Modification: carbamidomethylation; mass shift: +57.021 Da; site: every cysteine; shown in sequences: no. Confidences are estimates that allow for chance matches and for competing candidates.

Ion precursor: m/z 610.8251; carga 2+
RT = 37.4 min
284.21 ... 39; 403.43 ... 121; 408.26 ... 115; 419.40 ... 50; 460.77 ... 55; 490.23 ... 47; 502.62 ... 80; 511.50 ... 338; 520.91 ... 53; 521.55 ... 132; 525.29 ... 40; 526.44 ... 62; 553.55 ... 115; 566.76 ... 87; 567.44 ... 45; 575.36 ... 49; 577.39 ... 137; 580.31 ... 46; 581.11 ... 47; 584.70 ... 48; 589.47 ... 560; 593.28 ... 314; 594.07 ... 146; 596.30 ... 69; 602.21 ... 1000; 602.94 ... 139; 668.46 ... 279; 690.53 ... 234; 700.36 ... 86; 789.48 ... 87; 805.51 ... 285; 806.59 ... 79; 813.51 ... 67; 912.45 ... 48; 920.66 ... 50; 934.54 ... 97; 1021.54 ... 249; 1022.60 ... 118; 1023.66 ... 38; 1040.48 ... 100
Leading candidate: AQSEHFINLR(+6)
Certainty: confident
Formula: C47[13C]6H83N17O16
Monoisotopic mass: 1219.6405 Da
Share of listed intensity explained: 56%
Backbone bonds with an ion: 8 of 9
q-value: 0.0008
Protein: Calpain-1 catalytic subunit (Capn1, O35350)
Protein's organism: Mus musculus
Measured neutral mass: 1219.636 Da
Peak labels: y(6)(2+) (403.43) | y(3) (408.26) | y(8)(2+) (511.50) | b(9)(2+) (520.91) | y(4) (521.55) | a(5) (525.29) | y(9)(2+) (575.36) | p-18(2+) (602.21) | y(5) (668.46) | b(6) (700.36) | y(6) (805.51) | y(6) 13C (806.59) | b(7) (813.51) | y(7) (934.54) | y(8) (1021.54) | y(8) 13C (1022.60) | b(9) (1040.48)

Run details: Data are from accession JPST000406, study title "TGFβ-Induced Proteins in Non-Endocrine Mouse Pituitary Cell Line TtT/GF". The sample analysed here came from Mus musculus. Recorded for this sample: strain: TtT/GF; material: cultured cells; silac mix: vehicle (light) and TGFβ (heavy); fraction: fraction 16. Enzyme used for proteolysis: trypsin. MS/MS acquired on LTQ Orbitrap. The fragment scans are low resolution (about ±0.5 m/z).